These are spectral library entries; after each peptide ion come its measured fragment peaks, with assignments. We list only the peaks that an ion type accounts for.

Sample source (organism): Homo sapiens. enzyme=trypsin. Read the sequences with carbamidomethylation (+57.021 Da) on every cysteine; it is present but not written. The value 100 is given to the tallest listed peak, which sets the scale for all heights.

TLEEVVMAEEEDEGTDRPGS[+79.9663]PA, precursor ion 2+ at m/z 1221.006
354.104	28 (y3),
473.232	18 (b4),
508.184	100 (y5),
554.274	17 (b5-18),
572.289	17 (b5),
653.353	12 (b6-18),
664.275	18 (y6),
671.361	88 (b6),
779.307	11 (y7),
873.447	20 (b8),
919.363	10 (y9-18),
937.379	51 (y9),
984.456	10 (b9-18),
1002.479	20 (b9),
1078.974	16 (b20-98^2+),
1105.443	14 (y20-17^2+),
1127.490	11 (b21-98^2+),
1127.971	9 (b20^2+),
1181.448	17 (y11),
1439.550	10 (y13),
1639.595	11 (y15)
Match probability: 99%

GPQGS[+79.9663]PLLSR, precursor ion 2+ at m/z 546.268
262.151	15 (y2),
375.239	13 (y3),
420.234	21 (y8-98^2+),
469.227	10 (y8^2+),
488.320	22 (y4),
497.275	100 (prec-98^2+),
507.161	11 (b5),
537.758	15 (prec-17^2+),
585.371	82 (y5),
619.314	45 (b7-98),
654.398	14 (y6-98),
711.413	72 (y7-98),
732.408	13 (b8-98),
752.368	8 (y6),
791.377	11 (y7-18),
809.387	75 (y7),
830.378	8 (b8),
839.475	10 (y8-98),
920.420	51 (y8-17),
937.450	53 (y8)
Match probability: 99%